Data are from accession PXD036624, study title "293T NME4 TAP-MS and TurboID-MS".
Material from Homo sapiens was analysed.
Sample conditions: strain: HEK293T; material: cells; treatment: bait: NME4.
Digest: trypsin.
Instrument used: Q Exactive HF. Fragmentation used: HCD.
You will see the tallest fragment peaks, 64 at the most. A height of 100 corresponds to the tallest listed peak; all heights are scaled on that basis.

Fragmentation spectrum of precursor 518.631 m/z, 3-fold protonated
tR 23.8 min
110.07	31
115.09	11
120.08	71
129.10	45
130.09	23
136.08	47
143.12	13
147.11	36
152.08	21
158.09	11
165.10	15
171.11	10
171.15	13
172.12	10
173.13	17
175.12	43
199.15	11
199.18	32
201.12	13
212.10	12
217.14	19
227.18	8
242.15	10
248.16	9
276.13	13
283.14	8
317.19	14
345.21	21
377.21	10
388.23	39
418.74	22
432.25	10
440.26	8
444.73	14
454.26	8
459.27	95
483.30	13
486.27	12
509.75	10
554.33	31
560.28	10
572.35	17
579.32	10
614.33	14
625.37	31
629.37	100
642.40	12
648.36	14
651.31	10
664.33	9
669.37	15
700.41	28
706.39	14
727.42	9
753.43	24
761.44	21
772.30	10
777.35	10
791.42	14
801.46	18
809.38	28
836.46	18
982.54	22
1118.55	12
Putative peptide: none found